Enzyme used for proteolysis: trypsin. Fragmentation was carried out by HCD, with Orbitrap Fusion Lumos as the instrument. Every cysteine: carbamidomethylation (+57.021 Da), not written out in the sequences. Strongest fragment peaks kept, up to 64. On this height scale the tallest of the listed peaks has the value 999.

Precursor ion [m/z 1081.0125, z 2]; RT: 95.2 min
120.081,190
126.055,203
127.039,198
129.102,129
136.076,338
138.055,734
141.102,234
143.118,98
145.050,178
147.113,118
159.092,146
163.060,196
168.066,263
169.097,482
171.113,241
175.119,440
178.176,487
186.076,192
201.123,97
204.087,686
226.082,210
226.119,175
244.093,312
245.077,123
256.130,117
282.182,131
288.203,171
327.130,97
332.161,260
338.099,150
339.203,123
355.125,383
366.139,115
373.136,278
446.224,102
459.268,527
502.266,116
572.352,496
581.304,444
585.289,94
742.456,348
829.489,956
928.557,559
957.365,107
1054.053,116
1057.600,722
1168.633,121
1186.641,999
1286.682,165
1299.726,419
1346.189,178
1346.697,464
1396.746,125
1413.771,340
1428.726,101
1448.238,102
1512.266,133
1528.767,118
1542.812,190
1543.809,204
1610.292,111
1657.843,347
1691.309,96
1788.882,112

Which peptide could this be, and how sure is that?
ENEMDENLEQ(deam)VSGIIGNLR
Probability: 99%

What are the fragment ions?
y(1)+ 175.12
y(2)+ 288.20
y(4)+ 459.27
y(5)+ 572.35
y(7)+ 742.46
y(8)+ 829.49
y(9)+ 928.56
y(10)+ 1057.60
y(11)+ 1186.64
y(12)+ 1299.73
y(13)+ 1413.77
y(14)+ 1542.81
y(15)+ 1657.84
y(16)+ 1788.88
b(2)+ 244.09
b(3)+ 373.14
y(11)-H2O+ 1168.63
y(13)-NH3+ 1396.75
b(2)-H2O+ 226.08
b(3)-H2O+ 355.13
b(8)-H2O+ 957.37
int. GI-CO 143.12
int. GI 171.11
int. DE 245.08
y(14)+ isotope 1543.81

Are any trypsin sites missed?
There are none.

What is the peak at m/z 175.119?
The peak at m/z 175.119 comes from y(1)+, that is, the last residue (R), charge 1+.

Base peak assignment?
Assignment for m/z 1186.641: y(11)+, i.e. the last 11 residues (EQVSGIIGNLR), charge 1+.

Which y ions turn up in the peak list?
y1, y2, y4, y5, y7, y8, y9, y10, y11, y12, y13, y14, y15 and y16.